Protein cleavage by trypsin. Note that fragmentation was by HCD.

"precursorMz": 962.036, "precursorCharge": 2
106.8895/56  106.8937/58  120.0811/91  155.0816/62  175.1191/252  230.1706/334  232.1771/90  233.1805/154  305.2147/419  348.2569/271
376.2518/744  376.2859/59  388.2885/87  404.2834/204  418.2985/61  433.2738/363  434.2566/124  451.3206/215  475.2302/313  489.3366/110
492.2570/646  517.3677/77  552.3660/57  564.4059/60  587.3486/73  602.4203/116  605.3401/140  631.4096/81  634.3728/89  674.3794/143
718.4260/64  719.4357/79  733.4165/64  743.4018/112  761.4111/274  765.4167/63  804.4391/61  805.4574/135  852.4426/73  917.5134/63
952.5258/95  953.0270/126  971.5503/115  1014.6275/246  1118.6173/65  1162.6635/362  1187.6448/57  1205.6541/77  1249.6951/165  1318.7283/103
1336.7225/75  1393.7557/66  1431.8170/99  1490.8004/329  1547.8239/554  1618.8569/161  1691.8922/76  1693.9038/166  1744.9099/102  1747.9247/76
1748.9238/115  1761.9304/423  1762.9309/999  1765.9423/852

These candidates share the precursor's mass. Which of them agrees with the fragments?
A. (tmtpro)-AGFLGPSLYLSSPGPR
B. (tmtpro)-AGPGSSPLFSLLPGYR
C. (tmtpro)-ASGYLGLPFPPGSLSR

Chosen: B ((tmtpro)-AGPGSSPLFSLLPGYR). Matches among the b and y ions: 6 for A, 22 for B and 4 for C.

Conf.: 99%
Peaks accounted for:
175.1191 y(1)
492.2570 y(4)
605.3401 y(5)
718.4260 y(6)
805.4574 y(7)
952.5258 y(8)
1162.6635 y(10)
1249.6951 y(11)
1336.7225 y(12)
1393.7557 y(13)
1490.8004 y(14)
1547.8239 y(15)
376.2518 b(1)
433.2738 b(2)
587.3486 b(4)
674.3794 b(5)
761.4111 b(6)
971.5503 b(8)
1118.6173 b(9)
1205.6541 b(10)
1318.7283 b(11)
1431.8170 b(12)
475.2302 y(4)-NH3
765.4167 y(15)-H2O++
743.4018 b(6)-H2O
1187.6448 b(10)-H2O
348.2569 a(1)
733.4165 a(6)
953.0270 parent-H2O++
155.0816 internal-GP
120.0811 immonium F
305.2147 tag ion